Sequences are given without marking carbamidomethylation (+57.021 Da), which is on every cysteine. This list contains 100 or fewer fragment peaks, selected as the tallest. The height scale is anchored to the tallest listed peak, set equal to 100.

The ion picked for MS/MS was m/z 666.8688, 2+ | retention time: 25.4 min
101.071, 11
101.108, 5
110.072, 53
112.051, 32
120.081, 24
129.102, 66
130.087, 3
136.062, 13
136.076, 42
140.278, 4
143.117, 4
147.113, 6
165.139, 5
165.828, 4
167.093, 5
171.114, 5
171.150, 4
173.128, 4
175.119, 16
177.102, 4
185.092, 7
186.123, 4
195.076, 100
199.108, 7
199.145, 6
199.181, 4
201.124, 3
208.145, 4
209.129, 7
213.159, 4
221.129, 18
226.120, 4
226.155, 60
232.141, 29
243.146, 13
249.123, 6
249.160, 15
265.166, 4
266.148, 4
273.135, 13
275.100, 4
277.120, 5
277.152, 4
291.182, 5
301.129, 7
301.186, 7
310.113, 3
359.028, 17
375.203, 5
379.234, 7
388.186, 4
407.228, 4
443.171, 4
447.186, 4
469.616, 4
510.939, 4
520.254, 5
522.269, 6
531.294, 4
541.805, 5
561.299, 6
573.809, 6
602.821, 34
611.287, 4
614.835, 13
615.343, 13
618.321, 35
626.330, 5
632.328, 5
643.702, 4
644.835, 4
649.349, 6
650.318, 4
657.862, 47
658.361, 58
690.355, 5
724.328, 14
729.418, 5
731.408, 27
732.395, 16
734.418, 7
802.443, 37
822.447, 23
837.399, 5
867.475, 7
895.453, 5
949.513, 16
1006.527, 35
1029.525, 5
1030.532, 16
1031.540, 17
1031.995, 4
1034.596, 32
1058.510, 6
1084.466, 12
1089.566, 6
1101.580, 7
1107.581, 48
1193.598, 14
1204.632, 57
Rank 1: KPTGFALGSIEGR, confident
PTMs: none; Elemental formula: C59H97N17O18; Calculated mass: 1331.7197 Da; Explained intensity: 41%; Bond coverage: 10 of 12; Protein match: mRNA export factor RAE1 (RAE1, P78406); Precursor neutral mass: 1331.723 Da; Order not shown by the fragments: S9-E11
What each peak is: 226.155 is b2; 658.361 is precursor-NH3++; 1204.632 is y12; 1107.581 is y11; 657.862 is precursor-H2O++; 802.443 is y8; 1006.527 is y10; 618.321 is y6; 602.821 is y12++; 232.141 is y2; 731.408 is y7; 120.081 is F immonium; 175.119 is y1; 949.513 is y9; 209.129 is b2-NH3; 199.108 is internal PT; 1089.566 is y11-H2O; 561.299 is y5; 171.114 is internal LG; 101.108 is a1; 173.128 is internal SI-CO; 531.294 is b5; 208.145 is b2-H2O; 143.117 is internal LG-CO; 201.124 is internal SI

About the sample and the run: The sample derives from Homo sapiens. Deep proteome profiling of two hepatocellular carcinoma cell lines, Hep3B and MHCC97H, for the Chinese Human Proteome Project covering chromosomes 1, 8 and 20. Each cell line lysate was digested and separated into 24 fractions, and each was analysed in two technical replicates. Sample details: run type: fraction series; strain: Hep3B; material: cells; health: hepatocellular carcinoma; method: Q Exactive, data-dependent LC-MS/MS; fraction: fraction 8. Fragmentation: HCD.